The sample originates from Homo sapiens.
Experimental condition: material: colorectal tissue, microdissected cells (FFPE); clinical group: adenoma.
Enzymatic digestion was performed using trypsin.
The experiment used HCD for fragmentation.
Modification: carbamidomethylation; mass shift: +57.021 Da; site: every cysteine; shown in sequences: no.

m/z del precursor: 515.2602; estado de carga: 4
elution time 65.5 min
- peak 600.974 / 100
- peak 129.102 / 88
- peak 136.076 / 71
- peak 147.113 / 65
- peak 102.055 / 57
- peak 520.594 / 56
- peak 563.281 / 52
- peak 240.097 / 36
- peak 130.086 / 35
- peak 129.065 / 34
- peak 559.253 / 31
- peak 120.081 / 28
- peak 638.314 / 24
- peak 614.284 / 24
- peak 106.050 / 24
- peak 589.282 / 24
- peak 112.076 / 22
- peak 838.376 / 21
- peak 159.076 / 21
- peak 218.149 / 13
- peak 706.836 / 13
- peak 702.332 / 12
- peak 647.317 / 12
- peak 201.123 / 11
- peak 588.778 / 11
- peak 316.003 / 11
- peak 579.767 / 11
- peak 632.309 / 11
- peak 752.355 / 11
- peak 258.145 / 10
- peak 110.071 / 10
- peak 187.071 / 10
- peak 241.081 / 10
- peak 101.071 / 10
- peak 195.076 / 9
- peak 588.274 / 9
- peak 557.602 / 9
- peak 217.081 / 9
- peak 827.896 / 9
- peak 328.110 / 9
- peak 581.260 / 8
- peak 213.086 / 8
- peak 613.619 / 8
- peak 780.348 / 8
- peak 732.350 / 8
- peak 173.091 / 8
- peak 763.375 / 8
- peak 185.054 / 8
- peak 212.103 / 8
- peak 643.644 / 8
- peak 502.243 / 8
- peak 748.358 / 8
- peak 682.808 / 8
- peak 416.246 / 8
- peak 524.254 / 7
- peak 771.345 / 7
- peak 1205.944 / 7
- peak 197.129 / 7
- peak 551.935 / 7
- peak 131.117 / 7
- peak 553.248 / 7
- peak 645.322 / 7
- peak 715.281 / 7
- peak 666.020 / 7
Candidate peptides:
- EQLQRDIQERN[+0.9840]EEIEK	90%
- EQLQRDIQ[+0.9840]ERNEEIEK	5%
Share of listed intensity explained: 51% | Protein: A-kinase anchor protein 9 (AKAP9, Q99996) | Position in protein: 2133-2148 | Organism: Homo sapiens
Annotated peaks, assuming the first: 101.071 immonium Q; 102.055 a1; 129.102 y1-H2O; 130.086 y1-NH3; 147.113 y1; 240.097 b2-H2O; 241.081 b2-NH3; 258.145 y2-H2O; 520.594 y12(3+); 524.254 y8(2+); 563.281 y13(3+); 579.767 y9-NH3(2+); 588.274 y9(2+); 588.778 y9(2+) isotope; 600.974 y14(3+); 638.314 b5-NH3; 647.317 y5; 702.332 y11(2+); 752.355 b6-H2O